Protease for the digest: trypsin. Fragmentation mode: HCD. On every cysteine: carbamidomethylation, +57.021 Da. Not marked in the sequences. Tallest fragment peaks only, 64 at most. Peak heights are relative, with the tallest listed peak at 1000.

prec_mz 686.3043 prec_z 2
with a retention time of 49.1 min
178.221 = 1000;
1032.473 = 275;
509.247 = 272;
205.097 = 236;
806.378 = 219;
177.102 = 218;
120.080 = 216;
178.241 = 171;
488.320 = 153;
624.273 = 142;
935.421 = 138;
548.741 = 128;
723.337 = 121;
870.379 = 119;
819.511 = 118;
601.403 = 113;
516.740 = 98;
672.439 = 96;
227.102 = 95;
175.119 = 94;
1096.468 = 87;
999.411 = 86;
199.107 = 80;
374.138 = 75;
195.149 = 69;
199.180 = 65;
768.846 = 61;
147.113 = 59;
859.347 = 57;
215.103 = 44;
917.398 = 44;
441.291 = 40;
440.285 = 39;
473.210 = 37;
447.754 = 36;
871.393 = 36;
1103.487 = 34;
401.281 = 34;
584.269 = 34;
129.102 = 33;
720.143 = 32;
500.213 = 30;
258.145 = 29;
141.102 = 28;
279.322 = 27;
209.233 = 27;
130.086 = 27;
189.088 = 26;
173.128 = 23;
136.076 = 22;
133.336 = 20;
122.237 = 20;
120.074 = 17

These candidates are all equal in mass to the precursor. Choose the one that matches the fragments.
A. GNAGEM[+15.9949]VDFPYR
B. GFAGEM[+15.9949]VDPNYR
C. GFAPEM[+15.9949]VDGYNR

Answer: C
Looking at matched b and y ions, we get 1 for A, 5 for B and 11 for C.

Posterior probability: 99%
Peak assignments:
- 120.080: F immonium
- 136.076: Y immonium
- 175.119: y1
- 177.102: a2
- 205.097: b2
- 374.138: internal PEM[+15.9949]
- 500.213: y8++
- 509.247: y4
- 516.740: y9-CH4SO++
- 548.741: y9++
- 584.269: y10++
- 624.273: y5
- 723.337: y6
- 806.378: y7-CH4SO
- 870.379: y7
- 935.421: y8-CH4SO
- 999.411: y8
- 1032.473: y9-CH4SO
- 1096.468: y9